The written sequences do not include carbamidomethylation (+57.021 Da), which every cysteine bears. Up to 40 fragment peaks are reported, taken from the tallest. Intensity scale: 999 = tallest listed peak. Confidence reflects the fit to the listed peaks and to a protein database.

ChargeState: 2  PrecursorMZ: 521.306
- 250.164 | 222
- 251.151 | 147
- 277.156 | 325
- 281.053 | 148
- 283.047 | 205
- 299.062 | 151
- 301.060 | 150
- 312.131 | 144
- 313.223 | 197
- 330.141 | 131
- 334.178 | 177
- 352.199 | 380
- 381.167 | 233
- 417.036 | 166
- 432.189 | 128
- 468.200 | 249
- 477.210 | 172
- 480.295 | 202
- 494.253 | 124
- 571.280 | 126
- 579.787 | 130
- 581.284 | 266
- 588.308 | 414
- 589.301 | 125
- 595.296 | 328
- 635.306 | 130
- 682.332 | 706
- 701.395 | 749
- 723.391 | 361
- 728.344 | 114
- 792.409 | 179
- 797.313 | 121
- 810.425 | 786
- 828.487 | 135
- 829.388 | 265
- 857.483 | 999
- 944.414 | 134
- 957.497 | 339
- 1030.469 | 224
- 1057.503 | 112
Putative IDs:
1. ALGVINLEGR	90%
Backbone bonds with an ion: 3 of 9 | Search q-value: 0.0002
Peak annotations: y5 at 588.308 | y6 at 701.395 | y8 at 857.483 | y5-NH3 at 571.280

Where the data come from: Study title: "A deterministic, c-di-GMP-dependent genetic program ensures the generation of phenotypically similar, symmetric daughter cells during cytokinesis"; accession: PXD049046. The sample is from Myxococcus xanthus. Experimental condition: material: cells; treatment: biotin 100 µM and cephalexin 35 µg/ml; time: 4 h; medium: 1% CTT liquid medium; extract: streptavidin enrichment of biotinylated proteins, on-bead tryptic digest. Digestion protease: trypsin. How were the spectra acquired? On Orbitrap Exploris 480, using HCD.